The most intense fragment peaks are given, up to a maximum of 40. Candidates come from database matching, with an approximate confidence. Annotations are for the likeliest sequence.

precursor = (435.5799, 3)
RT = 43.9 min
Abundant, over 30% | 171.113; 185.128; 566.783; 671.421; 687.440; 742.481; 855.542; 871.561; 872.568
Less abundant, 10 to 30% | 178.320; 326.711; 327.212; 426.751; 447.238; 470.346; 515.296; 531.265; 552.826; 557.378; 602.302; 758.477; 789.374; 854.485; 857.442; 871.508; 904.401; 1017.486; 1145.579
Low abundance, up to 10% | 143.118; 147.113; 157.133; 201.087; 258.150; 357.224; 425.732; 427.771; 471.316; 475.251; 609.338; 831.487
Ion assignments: [(147.113, "y1 +K"), (552.826, "y10(2+)"), (831.487, "z7"), (609.338, "z11(2+)"), (201.087, "b2 +AE"), (475.251, "c5"), (602.302, "c6-1")]
Interpretation: AELGSQLAM[Oxidation]LKK, probability 90%
PTMs: oxidation on M9; Formula: C56H101N15O18S; Precursor error: +0.7 ppm; Matched intensity: 9%; Bond coverage: 4 of 11; Residues whose order the peaks leave open: L3-S5, Q6-K11

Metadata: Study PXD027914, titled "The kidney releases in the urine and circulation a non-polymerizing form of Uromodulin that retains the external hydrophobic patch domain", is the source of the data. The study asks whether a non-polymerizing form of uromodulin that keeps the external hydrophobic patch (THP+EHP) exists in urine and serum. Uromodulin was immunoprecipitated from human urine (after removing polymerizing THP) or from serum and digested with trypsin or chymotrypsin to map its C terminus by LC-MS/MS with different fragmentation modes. Recorded for this sample: organism: Homo sapiens; method: Orbitrap Fusion Lumos, trypsin digest, EThcD. Proteolysis was carried out with trypsin. The spectra were recorded with EThcD fragmentation.